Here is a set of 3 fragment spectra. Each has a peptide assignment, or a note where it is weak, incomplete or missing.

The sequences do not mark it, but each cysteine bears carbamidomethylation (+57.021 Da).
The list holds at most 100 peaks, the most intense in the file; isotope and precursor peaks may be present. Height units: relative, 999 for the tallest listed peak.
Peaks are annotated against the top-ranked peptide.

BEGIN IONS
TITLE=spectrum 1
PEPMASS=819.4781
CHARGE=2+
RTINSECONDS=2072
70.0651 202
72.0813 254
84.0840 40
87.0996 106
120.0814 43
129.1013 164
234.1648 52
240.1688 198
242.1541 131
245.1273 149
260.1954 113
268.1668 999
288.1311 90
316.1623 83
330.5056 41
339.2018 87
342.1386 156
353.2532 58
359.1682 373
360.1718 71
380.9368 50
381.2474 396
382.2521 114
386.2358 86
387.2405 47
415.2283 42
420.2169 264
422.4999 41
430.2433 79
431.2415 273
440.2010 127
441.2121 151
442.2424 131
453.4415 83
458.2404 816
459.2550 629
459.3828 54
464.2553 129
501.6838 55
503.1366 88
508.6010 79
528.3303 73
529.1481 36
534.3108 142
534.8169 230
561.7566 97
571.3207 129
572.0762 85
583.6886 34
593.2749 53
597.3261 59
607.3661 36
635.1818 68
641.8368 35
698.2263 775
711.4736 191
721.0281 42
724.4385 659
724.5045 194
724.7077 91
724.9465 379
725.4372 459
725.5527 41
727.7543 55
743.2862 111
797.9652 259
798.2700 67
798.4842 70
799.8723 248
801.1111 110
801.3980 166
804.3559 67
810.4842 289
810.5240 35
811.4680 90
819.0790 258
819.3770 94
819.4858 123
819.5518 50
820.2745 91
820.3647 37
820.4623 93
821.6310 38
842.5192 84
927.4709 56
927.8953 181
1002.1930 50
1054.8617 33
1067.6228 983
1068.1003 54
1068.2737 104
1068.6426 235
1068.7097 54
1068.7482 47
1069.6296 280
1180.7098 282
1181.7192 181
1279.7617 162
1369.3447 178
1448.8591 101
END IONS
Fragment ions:
mz,ion
260.1954,y2
711.4736,y6
842.5192,y7
1067.6228,y9
534.3108,y9++
1180.7098,y10
1279.7617,y11
724.4385,y13++
288.1311,b2
359.1682,b3
458.2404,b4
571.3207,b5
927.4709,b8
129.1013,y1-H2O
430.2433,a4
810.4842,precursor-H2O++
268.1668,int PAV
339.2018,int LPQ
381.2474,int PAVL
70.0651,imm. P
72.0813,imm. V
120.0814,imm. F
360.1718,b3 isotope
382.2521,int PAVL isotope
724.9465,y13++ isotope
1181.7192,y10 isotope
Top candidate: (carb)-FPAVLPQMPLQLIK - probable
Elemental formula: C78H128N18O18S
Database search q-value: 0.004

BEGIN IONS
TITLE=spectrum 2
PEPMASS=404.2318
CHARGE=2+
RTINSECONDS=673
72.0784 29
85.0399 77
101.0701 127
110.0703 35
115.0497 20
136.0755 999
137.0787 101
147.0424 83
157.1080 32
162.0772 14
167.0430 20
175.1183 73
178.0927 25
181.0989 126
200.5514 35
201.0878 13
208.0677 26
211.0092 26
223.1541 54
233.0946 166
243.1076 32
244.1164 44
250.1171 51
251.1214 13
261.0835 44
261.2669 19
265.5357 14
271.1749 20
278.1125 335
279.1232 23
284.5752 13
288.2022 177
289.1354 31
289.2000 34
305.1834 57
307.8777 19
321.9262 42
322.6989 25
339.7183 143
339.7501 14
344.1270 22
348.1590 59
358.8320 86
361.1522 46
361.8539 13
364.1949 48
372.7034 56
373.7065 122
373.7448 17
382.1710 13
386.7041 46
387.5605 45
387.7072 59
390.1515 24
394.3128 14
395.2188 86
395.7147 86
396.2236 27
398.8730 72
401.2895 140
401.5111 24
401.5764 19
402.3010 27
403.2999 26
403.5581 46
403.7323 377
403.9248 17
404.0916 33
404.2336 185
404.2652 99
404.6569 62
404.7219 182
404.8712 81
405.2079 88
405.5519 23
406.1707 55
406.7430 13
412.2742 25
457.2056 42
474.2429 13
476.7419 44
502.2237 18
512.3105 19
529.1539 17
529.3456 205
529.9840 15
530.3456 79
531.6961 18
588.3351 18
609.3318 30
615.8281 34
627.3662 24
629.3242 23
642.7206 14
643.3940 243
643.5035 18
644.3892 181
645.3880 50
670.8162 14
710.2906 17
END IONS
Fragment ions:
mz,ion
175.1183,y1
288.2022,y2
529.3456,y5
115.0497,b2
278.1125,b3
157.1080,y1-H2O
271.1749,y2-NH3
250.1171,a3
395.2188,precursor-NH3++
136.0755,imm. Y
137.0787,imm. Y isotope
251.1214,a3 isotope
530.3456,y5 isotope
Top candidate: GGYGLALR picked at isotope +1 - likely

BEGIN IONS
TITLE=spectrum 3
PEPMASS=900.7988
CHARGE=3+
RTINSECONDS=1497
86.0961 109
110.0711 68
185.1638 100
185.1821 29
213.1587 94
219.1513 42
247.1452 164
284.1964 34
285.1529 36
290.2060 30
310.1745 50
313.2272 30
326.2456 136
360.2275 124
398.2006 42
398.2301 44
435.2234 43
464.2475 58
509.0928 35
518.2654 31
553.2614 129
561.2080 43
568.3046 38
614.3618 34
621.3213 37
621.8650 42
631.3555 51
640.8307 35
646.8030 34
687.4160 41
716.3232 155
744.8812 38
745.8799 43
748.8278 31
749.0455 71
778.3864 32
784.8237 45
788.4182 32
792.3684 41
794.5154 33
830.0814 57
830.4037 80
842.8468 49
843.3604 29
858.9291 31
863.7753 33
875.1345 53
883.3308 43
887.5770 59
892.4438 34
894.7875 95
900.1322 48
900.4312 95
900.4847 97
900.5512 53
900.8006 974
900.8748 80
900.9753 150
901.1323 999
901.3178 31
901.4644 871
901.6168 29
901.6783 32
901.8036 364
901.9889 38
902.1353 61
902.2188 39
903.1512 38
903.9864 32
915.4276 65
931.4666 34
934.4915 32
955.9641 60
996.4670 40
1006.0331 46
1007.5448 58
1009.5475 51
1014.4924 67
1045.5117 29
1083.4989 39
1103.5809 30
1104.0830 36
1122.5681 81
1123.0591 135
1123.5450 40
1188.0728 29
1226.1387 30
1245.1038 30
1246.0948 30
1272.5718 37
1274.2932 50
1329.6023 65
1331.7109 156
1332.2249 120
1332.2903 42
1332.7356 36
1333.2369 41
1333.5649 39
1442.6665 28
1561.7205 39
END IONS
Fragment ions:
mz,ion
518.2654,y5
631.3555,y6
621.8650,y11++
955.9641,y17++
1122.5681,y20++
1188.0728,y21++
830.0814,y22+++
213.1587,b2
326.2456,b3
185.1638,a2
894.7875,precursor-H2O+++
900.8006,precursor+++
86.0961,imm. L/I
110.0711,imm. H
901.1323,precursor+++ isotope
901.4644,precursor+++ 2nd isotope
901.8036,precursor+++ 3rd isotope
Top candidate: IVLMPVHTDADIDKIQLEIQAGSR, carrying a potassium ion in place of a proton (+37.956 Da) at an undetermined site - possible

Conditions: The protein sample was treated with trypsin for digestion. Fragmentation by CID.